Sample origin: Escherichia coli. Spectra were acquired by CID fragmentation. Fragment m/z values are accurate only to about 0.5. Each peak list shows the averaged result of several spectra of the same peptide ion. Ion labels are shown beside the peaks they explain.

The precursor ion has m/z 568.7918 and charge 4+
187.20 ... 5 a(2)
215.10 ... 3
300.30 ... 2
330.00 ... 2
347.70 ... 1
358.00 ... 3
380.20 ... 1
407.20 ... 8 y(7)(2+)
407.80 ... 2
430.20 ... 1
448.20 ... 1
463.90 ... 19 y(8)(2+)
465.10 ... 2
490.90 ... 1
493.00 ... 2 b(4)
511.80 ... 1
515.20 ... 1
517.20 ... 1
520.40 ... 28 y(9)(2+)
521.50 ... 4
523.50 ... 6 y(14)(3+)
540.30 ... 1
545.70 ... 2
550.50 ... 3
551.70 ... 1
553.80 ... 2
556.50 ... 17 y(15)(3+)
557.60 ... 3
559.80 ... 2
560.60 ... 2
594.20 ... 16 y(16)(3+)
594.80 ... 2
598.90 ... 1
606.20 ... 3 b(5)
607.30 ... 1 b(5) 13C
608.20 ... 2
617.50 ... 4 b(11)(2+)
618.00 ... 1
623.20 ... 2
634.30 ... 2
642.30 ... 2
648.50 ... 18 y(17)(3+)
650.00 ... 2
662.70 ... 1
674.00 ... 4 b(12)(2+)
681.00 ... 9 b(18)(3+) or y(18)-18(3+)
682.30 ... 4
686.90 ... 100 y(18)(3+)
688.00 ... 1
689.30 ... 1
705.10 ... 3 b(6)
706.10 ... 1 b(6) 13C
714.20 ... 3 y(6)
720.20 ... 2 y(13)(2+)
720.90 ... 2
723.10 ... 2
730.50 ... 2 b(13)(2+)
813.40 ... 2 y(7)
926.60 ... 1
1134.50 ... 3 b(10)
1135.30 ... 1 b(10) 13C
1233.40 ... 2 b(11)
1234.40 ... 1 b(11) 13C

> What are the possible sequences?
1. DVDYIVKDGEVIIVDEHTGR, probability 0.99

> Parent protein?
Protein translocase subunit SecA (secA, P10408), residues 323 to 342.

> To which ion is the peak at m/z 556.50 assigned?
Peak at m/z 556.50, assigned y(15)(3+): the last 15 residues (VKDGEVIIVDEHTGR), charge 3+.

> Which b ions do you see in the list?
b4, b5, b6, b10, b11, b12 and b13.

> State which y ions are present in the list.
y6, y7, y8, y9, y13, y14, y15, y16, y17 and y18.